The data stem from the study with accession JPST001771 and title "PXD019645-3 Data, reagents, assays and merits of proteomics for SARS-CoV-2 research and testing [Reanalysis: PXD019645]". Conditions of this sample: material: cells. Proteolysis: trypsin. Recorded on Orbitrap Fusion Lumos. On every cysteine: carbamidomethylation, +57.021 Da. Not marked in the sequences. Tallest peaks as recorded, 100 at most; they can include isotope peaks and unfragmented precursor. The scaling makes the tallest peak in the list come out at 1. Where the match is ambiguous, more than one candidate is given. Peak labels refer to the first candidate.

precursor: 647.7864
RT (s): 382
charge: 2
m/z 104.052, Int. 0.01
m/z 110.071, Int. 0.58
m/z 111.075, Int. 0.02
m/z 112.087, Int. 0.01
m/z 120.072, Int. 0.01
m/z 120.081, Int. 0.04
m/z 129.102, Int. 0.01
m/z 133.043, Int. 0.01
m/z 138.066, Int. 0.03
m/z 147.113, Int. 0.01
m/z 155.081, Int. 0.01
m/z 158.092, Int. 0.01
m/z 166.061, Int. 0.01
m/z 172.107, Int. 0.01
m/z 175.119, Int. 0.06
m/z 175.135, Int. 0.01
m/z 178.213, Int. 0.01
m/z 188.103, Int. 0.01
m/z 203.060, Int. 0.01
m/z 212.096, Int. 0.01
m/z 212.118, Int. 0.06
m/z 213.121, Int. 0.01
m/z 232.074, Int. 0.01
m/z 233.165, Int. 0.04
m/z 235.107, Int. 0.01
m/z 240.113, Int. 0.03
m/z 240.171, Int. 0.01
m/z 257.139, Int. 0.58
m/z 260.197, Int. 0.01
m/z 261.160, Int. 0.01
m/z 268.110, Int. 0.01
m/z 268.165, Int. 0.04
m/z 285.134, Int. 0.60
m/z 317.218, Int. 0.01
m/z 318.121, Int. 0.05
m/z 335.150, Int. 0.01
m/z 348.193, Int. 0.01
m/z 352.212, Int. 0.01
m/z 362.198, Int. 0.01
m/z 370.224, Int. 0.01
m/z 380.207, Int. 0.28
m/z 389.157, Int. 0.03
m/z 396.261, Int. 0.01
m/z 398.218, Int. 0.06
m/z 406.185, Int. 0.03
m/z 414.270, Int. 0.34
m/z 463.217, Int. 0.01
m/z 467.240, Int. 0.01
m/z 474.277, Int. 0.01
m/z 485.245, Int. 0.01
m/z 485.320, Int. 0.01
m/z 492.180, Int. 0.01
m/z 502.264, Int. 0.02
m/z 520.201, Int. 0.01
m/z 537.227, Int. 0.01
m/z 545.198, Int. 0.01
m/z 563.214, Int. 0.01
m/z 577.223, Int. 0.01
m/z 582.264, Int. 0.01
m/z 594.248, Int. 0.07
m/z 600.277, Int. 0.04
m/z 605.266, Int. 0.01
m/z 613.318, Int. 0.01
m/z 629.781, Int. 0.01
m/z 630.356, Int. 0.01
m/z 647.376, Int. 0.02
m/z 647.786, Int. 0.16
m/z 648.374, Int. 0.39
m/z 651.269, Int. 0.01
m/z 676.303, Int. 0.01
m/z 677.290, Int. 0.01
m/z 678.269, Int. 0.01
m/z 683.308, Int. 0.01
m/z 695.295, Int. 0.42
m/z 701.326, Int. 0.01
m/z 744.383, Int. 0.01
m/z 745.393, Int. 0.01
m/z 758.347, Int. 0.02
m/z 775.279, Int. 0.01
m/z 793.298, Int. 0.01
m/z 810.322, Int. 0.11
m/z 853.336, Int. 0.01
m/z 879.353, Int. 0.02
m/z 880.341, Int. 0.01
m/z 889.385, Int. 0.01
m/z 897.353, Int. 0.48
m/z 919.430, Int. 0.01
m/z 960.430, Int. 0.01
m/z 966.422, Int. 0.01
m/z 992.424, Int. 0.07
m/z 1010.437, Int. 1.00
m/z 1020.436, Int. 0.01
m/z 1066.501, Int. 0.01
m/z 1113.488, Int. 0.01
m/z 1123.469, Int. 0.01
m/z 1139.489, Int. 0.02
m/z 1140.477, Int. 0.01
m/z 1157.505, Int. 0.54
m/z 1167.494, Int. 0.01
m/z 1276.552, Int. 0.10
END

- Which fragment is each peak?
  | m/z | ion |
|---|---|
| 104.05 | imm. M |
| 110.07 | imm. H |
| 111.08 | imm. H M+1 |
| 112.09 | imm. R-NH3 |
| 120.08 | imm. F |
| 133.04 | imm. C(cam) |
| 158.09 | y_1-NH3 |
| 175.12 | y_1 |
| 232.07 | int. AC |
| 233.17 | int. FL-CO |
| 257.14 | a_2 |
| 261.16 | int. FL |
| 285.13 | b_2 |
| 318.12 | y_2-NH3 |
| 335.15 | y_2 |
| 348.19 | int. FLS |
| 370.22 | a_3 |
| 380.21 | b_3-H2O |
| 389.16 | y_3-NH3 |
| 398.22 | b_3 |
| 406.19 | y_3 |
| 463.22 | int. FLSD |
| 467.24 | b_4-H2O |
| 485.25 | b_4 |
| 520.20 | y_4-NH3 |
| 537.23 | y_4 |
| 577.22 | y_5-NH3 |
| 582.26 | b_5-H2O |
| 594.25 | y_5 |
| 600.28 | b_5 |
| 647.79 | p(2+) |
| 677.29 | y_6-H2O |
| 678.27 | y_6-NH3 |
| 683.31 | b_6-H2O |
| 695.30 | y_6 |
| 701.33 | b_6 |
| 758.35 | b_7 |
| 793.30 | y_7-NH3 |
| 810.32 | y_7 |
| 889.39 | b_8 |
| 897.35 | y_8 |
| 960.43 | b_9 |
| 992.42 | y_9-H2O |
| 1010.44 | y_9 |
| 1139.49 | y_10-H2O |
| 1140.48 | y_10-NH3 |
| 1157.51 | y_10 |

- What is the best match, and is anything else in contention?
  HFLSDTGMACR [confident]

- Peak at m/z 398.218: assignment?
  The peak at m/z 398.218 is b_3: the first 3 residues (HFL), charge 1+.

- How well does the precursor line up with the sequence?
  Theory gives m/z 647.7870; the error is then -0.9 ppm.

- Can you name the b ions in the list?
  b2, b3, b4, b5, b6, b7, b8 and b9.